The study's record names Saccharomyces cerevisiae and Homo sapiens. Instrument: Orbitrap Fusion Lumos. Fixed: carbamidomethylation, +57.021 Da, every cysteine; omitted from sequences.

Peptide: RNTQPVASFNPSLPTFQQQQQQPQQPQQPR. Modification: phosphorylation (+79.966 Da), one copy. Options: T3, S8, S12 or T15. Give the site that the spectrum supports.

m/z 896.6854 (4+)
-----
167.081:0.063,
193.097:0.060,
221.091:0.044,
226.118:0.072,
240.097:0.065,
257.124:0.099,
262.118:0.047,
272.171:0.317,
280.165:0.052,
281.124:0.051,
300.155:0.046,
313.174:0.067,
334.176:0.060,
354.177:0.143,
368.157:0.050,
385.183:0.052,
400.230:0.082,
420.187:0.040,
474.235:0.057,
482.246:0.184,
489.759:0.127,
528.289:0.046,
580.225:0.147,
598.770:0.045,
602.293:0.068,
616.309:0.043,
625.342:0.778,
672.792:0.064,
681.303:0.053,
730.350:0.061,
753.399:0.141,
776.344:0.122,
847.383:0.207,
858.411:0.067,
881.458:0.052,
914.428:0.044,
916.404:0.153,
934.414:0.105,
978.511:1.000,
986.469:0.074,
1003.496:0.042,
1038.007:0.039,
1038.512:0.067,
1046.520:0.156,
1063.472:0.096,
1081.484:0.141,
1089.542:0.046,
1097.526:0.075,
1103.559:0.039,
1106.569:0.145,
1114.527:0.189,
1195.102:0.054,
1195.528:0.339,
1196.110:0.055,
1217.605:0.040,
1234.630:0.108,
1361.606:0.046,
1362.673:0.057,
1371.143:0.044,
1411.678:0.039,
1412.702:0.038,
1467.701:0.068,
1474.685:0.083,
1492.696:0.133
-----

T3 bears the modification, and the peptide is RNT[Phospho]QPVASFNPSLPTFQQQQQQPQQPQQPR. What is seen for b4 at 580.225, b6 at 776.344 and b7 at 847.383 fits T3 and does not fit S8. Agreement with b4 at 580.225, b7 at 847.383 and b10 at 1195.528 is found for T3 but not for S12. Take b7 at 847.383, y17^2+ at 1046.520 and b10 at 1195.528: this evidence fits T3 and not T15.

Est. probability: 0.99
Fragment annotation: 272.17: y2 | 400.23: y3 | 528.29: y4 | 625.34: y5 | 313.17: y5^2+ | 753.40: y6 | 881.46: y7 | 978.51: y8 | 489.76: y8^2+ | 1106.57: y9 | 1234.63: y10 | 1046.52: y17^2+ | 1195.10: y20^2+ | 580.23: b4 | 776.34: b6 | 847.38: b7 | 934.41: b8 | 1081.48: b9 | 1195.53: b10 | 1492.70: b13 | 1089.54: y9-NH3 | 1217.61: y10-NH3 | 1038.01: y17-NH3^2+ | 482.25: b4-H3PO4 | 916.40: b8-H2O | 1063.47: b9-H2O | 1361.61: b12-H2O | 681.30: b12-H2O^2+ | 1474.69: b13-H2O | 226.12: int(QP) | 257.12: int(QQ) | 262.12: int(FN) | 354.18: int(QQP) | 385.18: int(QQQ) | 420.19: int(ASFN) | 474.24: int(PTFQ) | 602.29: int(PTFQQ) | 616.31: int(PVASFN) | 730.35: int(PTFQQQ) | 1038.51: y17-NH3^2+ iso1